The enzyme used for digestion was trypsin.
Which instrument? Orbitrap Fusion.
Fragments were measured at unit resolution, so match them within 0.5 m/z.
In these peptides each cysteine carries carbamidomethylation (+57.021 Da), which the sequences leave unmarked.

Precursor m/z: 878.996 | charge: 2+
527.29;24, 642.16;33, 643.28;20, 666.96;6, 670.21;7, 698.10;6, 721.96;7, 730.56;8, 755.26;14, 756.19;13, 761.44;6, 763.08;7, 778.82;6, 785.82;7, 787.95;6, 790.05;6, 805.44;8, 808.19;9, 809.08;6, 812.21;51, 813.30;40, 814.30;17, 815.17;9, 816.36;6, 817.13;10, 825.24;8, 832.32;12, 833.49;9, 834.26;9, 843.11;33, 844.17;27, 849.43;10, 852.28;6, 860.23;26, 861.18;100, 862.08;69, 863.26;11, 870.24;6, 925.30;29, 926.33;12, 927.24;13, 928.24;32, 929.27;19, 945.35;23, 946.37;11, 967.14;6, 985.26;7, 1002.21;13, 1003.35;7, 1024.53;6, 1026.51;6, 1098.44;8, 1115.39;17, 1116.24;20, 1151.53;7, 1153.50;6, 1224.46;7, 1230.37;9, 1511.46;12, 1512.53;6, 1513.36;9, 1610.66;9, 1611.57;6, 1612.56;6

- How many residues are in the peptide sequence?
  Length: 17 residues.

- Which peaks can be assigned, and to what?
  y5 at 527.29, y6 +D at 642.16, y7 +L at 755.26, y8 +G at 812.21, y9 +L at 925.30, y10 +V at 1024.53, y11 +E at 1153.50, y12 +A at 1224.46, y16 2+ at 843.11, b8 at 832.32, b9 +L at 945.35, b10 +G at 1002.21, b11 +L at 1115.39, b12 +D at 1230.37, b15 +PAI at 1511.46, b16 +V at 1610.66, b9-H2O at 927.24, b9-NH3 at 928.24, b10-NH3 at 985.26, b11-NH3 at 1098.44, y9 M+1 at 926.33, b9-NH3 M+1 at 929.27, b9 M+1 at 946.37, b10 M+1 at 1003.35, b15 M+1 at 1512.53, b16 M+1 at 1611.57

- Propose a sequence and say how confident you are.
  1. ANTFVAEVLGLDPAIVK 99%

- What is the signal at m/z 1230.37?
  The peak at m/z 1230.37 is the ion b12, which here means the first 12 residues (ANTFVAEVLGLD), charge 1+.

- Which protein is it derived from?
  Malate dehydrogenase (KP509_28G009700, A0A8T2RC08), residues 198 to 214.